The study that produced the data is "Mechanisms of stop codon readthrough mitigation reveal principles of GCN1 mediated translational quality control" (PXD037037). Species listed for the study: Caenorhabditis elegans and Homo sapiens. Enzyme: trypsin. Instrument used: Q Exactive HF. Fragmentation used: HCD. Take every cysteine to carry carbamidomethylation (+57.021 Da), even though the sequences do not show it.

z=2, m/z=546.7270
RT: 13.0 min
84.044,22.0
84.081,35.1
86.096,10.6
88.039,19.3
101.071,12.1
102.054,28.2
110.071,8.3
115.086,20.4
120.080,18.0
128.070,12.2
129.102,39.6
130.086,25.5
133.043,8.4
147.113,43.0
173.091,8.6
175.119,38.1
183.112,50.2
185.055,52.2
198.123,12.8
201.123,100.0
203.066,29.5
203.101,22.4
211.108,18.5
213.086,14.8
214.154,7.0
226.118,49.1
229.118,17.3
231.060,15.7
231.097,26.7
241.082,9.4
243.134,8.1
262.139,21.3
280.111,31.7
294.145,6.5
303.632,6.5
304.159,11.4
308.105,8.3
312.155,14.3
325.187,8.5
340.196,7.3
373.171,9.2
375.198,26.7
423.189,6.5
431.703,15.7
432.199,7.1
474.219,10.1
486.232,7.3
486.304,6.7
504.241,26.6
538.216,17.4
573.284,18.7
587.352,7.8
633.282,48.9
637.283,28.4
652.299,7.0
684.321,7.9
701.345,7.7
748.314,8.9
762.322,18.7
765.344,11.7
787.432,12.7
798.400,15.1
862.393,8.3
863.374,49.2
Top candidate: DDPQVM[+15.9949]EDK
Probability correct: 99%
Modified residues: oxidation on M6
Monoisotopic mass: 1091.4441 Da
Precursor error: -4.3 ppm
Share of listed intensity explained: 36%
Bond coverage: 6 of 8
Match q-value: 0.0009
Species: Homo sapiens
Residues whose order the peaks leave open: M6-E7
Labelled peaks:
m/z 147.11: y1 +K
m/z 262.14: y2 +D
m/z 538.22: y4 +M[+15.9949]E
m/z 637.28: y5 +V
m/z 765.34: y6 +Q
m/z 862.39: y7 +P
m/z 431.70: y7++
m/z 231.06: b2 +DD
m/z 129.10: y1-H2O
m/z 130.09: y1-NH3
m/z 373.17: y3-H2O
m/z 474.22: y4-CH4SO
m/z 573.28: y5-CH4SO
m/z 701.35: y6-CH4SO
m/z 748.31: y6-NH3
m/z 798.40: y7-CH4SO
m/z 423.19: y7-NH3++
m/z 88.04: a1
m/z 203.07: a2
m/z 325.19: int. PQV
m/z 84.04: imm(E-H2O)
m/z 84.08: imm(K-NH3)
m/z 101.07: imm(Q)
m/z 102.05: imm(E)